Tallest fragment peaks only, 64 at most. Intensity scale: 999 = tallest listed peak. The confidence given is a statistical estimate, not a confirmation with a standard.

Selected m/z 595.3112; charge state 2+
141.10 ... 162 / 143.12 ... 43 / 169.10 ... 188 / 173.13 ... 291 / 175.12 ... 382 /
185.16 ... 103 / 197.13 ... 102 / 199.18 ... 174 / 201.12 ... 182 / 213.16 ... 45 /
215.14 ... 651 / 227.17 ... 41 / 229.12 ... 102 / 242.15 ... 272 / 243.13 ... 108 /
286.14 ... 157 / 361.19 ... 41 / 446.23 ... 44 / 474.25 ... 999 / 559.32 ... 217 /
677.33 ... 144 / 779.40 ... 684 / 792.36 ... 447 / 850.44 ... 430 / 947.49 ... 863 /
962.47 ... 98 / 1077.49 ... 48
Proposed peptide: ELPAGYLEAAR 90%
PTMs: none
Theoretical neutral mass: 1188.6139 Da
Error: -5.1 ppm
Neutral mass: 1188.608 Da
Order not fixed by the main ion series: E1-L2, G5-Y6, E8-A10
Fragment matches: [(175.12, "y1"), (446.23, "y4"), (559.32, "y5"), (779.40, "y7"), (850.44, "y8"), (947.49, "y9"), (474.25, "y9^2"), (243.13, "b2"), (215.14, "a2"), (141.10, "int PA-28"), (169.10, "int PA")]

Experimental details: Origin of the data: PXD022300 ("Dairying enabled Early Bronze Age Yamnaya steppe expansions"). Sample conditions: organism: Homo sapiens; material: dental calculus (ancient). Peptides were produced with trypsin as the protease. What were the spectra measured on? Q Exactive HF.